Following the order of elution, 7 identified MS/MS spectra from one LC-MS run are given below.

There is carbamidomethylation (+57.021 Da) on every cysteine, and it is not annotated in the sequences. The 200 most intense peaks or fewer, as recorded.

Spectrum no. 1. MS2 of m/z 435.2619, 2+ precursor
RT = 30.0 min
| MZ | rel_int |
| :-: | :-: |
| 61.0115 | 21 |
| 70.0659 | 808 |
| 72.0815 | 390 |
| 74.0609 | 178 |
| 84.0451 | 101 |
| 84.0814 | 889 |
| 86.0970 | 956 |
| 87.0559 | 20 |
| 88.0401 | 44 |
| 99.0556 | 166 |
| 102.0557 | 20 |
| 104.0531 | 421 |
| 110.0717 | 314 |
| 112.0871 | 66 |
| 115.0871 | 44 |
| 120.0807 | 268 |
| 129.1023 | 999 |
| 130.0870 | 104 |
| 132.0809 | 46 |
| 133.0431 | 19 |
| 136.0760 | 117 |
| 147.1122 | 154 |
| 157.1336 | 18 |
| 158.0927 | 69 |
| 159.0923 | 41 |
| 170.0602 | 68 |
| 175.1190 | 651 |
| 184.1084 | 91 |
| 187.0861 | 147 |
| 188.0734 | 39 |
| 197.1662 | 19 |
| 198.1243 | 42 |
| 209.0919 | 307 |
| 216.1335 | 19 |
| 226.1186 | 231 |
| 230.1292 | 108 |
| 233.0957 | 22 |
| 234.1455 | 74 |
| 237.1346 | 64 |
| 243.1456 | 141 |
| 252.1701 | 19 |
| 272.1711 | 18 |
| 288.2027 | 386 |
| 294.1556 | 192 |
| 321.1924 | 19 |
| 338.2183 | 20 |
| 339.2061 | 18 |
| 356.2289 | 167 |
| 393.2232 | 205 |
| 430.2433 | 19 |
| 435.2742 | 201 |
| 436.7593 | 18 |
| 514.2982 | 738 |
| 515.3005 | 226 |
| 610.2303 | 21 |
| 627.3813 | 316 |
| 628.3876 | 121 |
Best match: NKLPEIR (very likely, 90%)
Identified fragments:
ion	m/z
immonium L/I	86.0970
immonium K-NH3	84.0814
immonium P	70.0659
y4	514.2982
y1	175.1190
y2	288.2027
y5	627.3813
b2-NH3	226.1186
y4 isotope	515.3005
b3	356.2289
b2	243.1456
y5 isotope	628.3876
immonium E-H2O	84.0451
y1-NH3	158.0927
immonium R-NH3	112.0871
b3-H2O	338.2183
immonium E	102.0557
a1	87.0559
b3-NH3	339.2061

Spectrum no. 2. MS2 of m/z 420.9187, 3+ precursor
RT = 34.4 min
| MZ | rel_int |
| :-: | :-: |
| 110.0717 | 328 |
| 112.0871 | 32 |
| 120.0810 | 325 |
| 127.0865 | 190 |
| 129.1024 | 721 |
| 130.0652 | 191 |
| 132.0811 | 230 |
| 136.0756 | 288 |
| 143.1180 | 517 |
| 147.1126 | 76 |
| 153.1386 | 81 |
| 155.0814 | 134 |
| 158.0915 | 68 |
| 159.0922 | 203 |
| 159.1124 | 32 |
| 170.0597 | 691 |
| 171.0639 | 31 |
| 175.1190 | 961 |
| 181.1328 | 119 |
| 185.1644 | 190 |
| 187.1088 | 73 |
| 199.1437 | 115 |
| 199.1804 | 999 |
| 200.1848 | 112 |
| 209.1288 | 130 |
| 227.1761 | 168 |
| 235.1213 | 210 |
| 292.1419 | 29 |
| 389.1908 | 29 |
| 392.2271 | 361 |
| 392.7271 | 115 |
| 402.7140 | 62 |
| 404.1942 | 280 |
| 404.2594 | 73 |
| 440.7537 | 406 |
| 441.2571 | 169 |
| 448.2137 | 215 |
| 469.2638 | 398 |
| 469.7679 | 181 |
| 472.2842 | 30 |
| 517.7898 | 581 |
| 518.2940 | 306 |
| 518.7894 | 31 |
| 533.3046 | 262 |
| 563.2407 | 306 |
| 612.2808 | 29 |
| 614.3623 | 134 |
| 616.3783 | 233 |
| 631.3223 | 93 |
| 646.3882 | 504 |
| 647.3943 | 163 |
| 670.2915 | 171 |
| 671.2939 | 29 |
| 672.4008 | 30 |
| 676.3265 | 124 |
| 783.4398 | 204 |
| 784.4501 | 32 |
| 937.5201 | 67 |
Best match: LLPGPHLETKR (near certain, 99%)
Identified fragments:
ion	m/z
a2	199.1804
y1	175.1190
y9 2+	517.7898
y5	646.3882
y7 2+	440.7537
y8 2+	469.2638
y6 2+	392.2271
immonium H	110.0717
y9 2+ isotope	518.2940
y4	533.3046
PH internal	235.1213
y6	783.4398
PG-CO internal	127.0865
y8 2+ isotope	469.7679
y7 2+ isotope	441.2571
b2	227.1761
y5 isotope	647.3943
PG internal	155.0814
y6 2+ isotope	392.7271
a2 isotope	200.1848
PGPHLE internal	631.3223
y3	404.2594
y1-NH3	158.0915
y8	937.5201
y6 isotope	784.4501
immonium R-NH3	112.0871
PGPH internal	389.1908
GPH internal	292.1419

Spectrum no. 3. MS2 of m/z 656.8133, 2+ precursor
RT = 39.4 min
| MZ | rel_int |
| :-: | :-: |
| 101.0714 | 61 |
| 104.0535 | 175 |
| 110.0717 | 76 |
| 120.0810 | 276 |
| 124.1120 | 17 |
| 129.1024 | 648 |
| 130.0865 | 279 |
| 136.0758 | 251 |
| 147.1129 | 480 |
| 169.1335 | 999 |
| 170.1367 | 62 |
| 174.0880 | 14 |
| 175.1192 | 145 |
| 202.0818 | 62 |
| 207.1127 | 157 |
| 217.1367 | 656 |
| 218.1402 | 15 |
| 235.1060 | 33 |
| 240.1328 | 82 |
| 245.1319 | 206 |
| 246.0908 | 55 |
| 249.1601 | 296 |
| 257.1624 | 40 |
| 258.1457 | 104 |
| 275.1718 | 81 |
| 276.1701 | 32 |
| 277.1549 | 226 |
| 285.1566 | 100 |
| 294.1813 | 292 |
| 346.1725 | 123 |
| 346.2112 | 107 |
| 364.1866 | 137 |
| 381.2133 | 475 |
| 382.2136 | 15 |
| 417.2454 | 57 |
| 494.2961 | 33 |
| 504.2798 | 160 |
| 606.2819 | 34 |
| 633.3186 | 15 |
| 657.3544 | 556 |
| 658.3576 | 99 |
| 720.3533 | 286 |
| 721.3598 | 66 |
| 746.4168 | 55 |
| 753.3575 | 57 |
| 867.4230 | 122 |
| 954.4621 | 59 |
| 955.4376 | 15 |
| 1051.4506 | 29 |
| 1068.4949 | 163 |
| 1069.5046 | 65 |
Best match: LMNSFSESAAQK (near certain, 99%)
Identified fragments:
ion	m/z
a2	217.1367
y1-H2O	129.1024
y1	147.1129
y7	720.3533
y1-NH3	130.0865
immonium F	120.0810
b2	245.1319
immonium M	104.0535
y10	1068.4949
y5	504.2798
SF-CO internal	207.1127
y8	867.4230
y3	346.2112
y2-NH3	258.1457
y2	275.1718
y7 isotope	721.3598
y10 isotope	1069.5046
NS internal	202.0818
immonium Q	101.0714
y9	954.4621
y4	417.2454
MN internal	246.0908
y2-H2O	257.1624
SF internal	235.1060
a2 isotope	218.1402
y6	633.3186
NS-CO internal	174.0880

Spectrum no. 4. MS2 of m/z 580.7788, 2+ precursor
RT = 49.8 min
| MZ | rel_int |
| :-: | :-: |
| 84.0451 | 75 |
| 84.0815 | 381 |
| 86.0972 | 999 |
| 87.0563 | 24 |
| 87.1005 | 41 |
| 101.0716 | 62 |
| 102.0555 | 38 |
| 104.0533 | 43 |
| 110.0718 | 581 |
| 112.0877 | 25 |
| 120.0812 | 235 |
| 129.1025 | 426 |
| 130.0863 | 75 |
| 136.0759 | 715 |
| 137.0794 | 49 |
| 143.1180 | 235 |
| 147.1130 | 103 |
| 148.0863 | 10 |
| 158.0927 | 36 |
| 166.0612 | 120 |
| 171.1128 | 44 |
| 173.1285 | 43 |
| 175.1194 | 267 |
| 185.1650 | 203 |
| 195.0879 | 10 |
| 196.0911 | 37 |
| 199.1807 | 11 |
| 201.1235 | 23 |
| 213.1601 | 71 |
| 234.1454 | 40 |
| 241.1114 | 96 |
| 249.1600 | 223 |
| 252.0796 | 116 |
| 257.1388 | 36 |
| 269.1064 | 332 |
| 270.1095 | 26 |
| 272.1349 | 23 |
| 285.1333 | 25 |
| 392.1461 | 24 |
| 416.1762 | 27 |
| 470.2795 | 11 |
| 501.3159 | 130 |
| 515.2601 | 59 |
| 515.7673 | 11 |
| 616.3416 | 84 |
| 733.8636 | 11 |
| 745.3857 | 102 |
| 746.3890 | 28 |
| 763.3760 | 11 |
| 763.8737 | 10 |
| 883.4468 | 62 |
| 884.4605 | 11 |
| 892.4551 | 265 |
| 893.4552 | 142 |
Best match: MHFEDLVNR (near certain, 99%)
Identified fragments:
ion	m/z
immonium L/I	86.0972
immonium H	110.0718
b2	269.1064
y1	175.1194
y7	892.4551
immonium F	120.0812
LV-CO internal	185.1650
y7 isotope	893.4552
y4	501.3159
y6	745.3857
a2	241.1114
y5	616.3416
immonium E-H2O	84.0451
LV internal	213.1601
y8 2+	515.2601
immonium M	104.0533
immonium L/I isotope	87.1005
immonium E	102.0555
HF-CO internal	257.1388
y1-NH3	158.0927
y6 isotope	746.3890
b3	416.1762
b2 isotope	270.1095
HF internal	285.1333
immonium R-NH3	112.0877
FED internal	392.1461
immonium N	87.0563
y2-NH3	272.1349

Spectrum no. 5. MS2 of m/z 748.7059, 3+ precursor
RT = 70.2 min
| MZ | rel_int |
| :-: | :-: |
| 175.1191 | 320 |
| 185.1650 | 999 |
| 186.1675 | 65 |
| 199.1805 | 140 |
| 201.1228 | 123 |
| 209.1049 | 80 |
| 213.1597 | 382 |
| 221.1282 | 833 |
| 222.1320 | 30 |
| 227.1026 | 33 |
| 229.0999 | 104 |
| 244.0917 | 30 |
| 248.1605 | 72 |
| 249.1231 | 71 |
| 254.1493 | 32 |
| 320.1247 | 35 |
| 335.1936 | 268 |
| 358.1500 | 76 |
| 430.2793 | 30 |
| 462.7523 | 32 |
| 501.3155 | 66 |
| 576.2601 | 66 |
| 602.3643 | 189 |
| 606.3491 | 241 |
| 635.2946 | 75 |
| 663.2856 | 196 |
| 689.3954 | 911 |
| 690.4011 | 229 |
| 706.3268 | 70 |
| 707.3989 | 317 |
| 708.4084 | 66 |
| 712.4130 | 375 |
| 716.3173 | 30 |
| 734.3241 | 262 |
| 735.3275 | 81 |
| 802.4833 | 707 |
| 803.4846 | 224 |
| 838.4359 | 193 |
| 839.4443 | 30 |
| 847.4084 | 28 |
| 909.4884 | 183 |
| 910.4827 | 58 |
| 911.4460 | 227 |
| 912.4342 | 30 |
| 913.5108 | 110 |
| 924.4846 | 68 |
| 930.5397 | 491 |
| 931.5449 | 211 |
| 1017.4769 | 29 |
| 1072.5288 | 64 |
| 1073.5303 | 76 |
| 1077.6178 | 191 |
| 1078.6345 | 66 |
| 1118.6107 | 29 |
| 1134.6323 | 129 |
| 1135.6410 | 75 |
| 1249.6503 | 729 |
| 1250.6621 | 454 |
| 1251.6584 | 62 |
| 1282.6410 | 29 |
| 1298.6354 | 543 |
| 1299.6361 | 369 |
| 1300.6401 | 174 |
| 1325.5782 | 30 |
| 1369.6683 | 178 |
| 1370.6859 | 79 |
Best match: VLGTFGYHAPEYAMTGTLSTK (near certain, 99%)
Identified fragments:
ion	m/z
a2	185.1650
y7-H2O	689.3954
TF-CO internal	221.1282
y12	1298.6354
b2	213.1597
y12 isotope	1299.6361
y7	707.3989
y3	335.1936
y6	606.3491
y7-H2O isotope	690.4011
y8	838.4359
y9	909.4884
y13	1369.6683
y12 2nd isotope	1300.6401
LS internal	201.1228
HA internal	209.1049
y10 isotope	1073.5303
GYH internal	358.1500
y2	248.1605
TF internal	249.1231
y7 isotope	708.4084
a2 isotope	186.1675
y10	1072.5288
PE internal	227.1026
y8 isotope	839.4443
TF-CO internal isotope	222.1320

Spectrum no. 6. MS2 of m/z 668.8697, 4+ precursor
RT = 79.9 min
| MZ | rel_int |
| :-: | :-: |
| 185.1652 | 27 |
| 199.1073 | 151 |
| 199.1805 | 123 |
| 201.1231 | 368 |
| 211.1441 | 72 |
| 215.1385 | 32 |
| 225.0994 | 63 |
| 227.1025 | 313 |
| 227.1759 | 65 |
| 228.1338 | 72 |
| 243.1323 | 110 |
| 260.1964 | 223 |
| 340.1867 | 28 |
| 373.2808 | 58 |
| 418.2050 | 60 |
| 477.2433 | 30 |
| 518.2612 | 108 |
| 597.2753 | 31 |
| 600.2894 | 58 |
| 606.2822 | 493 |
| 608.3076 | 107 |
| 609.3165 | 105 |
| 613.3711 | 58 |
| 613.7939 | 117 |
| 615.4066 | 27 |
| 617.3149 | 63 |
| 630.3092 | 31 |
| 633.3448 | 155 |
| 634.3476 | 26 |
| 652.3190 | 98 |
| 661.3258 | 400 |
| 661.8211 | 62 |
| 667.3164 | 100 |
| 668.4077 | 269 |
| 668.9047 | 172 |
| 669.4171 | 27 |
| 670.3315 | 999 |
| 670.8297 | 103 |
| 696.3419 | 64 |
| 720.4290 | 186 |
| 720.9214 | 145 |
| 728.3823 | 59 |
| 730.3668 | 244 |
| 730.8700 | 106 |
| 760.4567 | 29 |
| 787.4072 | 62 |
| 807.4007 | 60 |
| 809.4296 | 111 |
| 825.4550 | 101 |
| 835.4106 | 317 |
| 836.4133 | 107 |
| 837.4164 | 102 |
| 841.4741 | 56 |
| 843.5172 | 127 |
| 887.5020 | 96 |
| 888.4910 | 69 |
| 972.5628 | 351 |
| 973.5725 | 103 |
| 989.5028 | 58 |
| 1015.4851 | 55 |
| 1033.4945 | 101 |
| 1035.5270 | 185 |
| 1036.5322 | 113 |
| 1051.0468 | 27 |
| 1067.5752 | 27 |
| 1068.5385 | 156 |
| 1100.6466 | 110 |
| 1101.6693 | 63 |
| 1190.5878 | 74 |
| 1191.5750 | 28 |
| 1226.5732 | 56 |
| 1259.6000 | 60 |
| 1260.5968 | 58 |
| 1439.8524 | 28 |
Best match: SISDHRLPEPTPEIKEEVLEILK (near certain, 99%)
Identified fragments:
ion	m/z
b2	201.1231
y8	972.5628
b13 2+	730.3668
y2	260.1964
y12 2+	720.4290
b9	1035.5270
y7	843.5172
b9 isotope	1036.5322
b7	809.4296
y9	1100.6466
b9 2+	518.2612
b11-H2O 2+	608.3076
b13 2+ isotope	730.8700
y8 isotope	973.5725
b6	696.3419
b11 2+	617.3149
y3	373.2808
y12	1439.8524
LPE internal	340.1867
y5	615.4066

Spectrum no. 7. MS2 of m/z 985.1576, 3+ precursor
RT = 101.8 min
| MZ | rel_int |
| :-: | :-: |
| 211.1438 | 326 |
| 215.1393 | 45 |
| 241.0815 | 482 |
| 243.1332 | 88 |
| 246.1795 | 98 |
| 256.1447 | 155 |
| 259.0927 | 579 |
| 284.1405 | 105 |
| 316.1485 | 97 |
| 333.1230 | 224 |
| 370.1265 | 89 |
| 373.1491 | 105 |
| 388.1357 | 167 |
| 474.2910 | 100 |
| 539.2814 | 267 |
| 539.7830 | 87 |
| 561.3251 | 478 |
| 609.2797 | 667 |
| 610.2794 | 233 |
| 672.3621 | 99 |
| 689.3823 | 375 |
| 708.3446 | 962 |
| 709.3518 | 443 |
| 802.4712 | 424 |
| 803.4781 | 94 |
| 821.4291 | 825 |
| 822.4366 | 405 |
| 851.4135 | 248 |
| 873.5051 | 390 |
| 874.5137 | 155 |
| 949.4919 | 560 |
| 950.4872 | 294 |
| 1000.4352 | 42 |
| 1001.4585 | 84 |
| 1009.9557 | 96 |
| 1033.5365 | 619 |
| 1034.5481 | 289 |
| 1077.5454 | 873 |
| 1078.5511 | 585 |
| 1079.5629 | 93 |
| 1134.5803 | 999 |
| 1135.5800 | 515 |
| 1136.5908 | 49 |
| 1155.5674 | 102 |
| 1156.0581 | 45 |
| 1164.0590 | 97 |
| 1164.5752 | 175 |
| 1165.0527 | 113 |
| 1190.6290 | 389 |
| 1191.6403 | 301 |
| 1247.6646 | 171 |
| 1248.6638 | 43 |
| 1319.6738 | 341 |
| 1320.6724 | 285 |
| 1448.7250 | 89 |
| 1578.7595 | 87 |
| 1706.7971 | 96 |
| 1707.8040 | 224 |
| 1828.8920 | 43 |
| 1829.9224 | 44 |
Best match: DAWVHVIQQLEEEEITCALQSDLVK (near certain, 99%)
Identified fragments:
ion	m/z
y10	1134.5803
b6	708.3446
b9	1077.5454
b7	821.4291
b5	609.2797
y9	1033.5365
b9 isotope	1078.5511
EE internal	259.0927
b8	949.4919
y10 isotope	1135.5800
EE-H2O internal	241.0815
y5	561.3251
b6 isotope	709.3518
y7	802.4712
b7 isotope	822.4366
y8	873.5051
b10	1190.6290
y6	689.3823
b11	1319.6738
b10 isotope	1191.6403
b8 isotope	950.4872
y9 isotope	1034.5481
b11 isotope	1320.6724
b9 2+	539.2814
b5 isotope	610.2794
TCA internal	333.1230
y20-NH3 2+	1164.5752
y11	1247.6646
EEE internal	388.1357
y8 isotope	874.5137
b3	373.1491
y4	474.2910
y6-NH3	672.3621
y2	246.1795
SDL internal	316.1485
b14	1706.7971
y7 isotope	803.4781
b9 2nd isotope	1079.5629
EEE-H2O internal	370.1265
b12	1448.7250
LE internal	243.1332
b9 2+ isotope	539.7830
y10 2nd isotope	1136.5908
IT internal	215.1393
y11 isotope	1248.6638

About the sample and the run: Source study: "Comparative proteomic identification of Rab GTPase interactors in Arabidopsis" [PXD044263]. Organism(s): Arabidopsis thaliana. The study sought candidate interactors of post-Golgi Rab GTPases in Arabidopsis roots. GFP-tagged RAB-A5c, RAB-A2a and RAB-G3f were pulled down with anti-GFP beads from crosslinked microsomes, with untagged wild-type Col-0 plants as control, about three replicates per line. Interactor lists were ranked by comparing the proteomes. Experimental condition: strain: Col-0; material: roots; treatment: naphthyl acetic acid; dose: 5 µM; time: 3 days after treatment (17 days growth); medium: 0.3x Murashige and Skoog, 1% sucrose, liquid; extract: anti-GFP co-immunoprecipitation of crosslinked microsomes. Proteins were proteolysed with trypsin. Spectrometer: Q Exactive.